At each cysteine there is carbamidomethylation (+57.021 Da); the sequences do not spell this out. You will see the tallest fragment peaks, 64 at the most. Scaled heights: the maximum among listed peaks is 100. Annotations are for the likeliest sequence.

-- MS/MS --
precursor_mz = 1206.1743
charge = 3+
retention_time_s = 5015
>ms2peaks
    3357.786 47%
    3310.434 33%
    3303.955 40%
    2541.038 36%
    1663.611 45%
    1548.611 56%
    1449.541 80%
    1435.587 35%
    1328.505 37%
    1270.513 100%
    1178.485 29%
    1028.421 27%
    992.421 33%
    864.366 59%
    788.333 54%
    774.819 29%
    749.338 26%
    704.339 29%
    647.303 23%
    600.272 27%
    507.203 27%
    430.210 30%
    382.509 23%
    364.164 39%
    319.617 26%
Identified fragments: 364.16 [y3]; 788.33 [y7]; 1449.54 [y12]; 1548.61 [y13]; 774.82 [y13^2]; 1663.61 [y14]; 1270.51 [y22^2]; 430.21 [b4]; 1028.42 [y9-17]; 647.30 [internal PGYTLD]
Sequences that fit:
#1 VICGPGYTLDPASGQYCIDVDECQEGTHECGK picked at isotope +1 (0.15)
#2 VICGPGYTLDPASGQ[+0.9840]YCIDVDECQEGTHECGK (0.15)
#3 other (0.70)
The extra dalton could be deamidation or an isotope peak.

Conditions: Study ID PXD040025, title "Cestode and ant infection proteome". The sample analysed here came from Temnothorax nylanderi. Peptides were generated by digestion with trypsin. These are HCD spectra acquired on Q Exactive HF.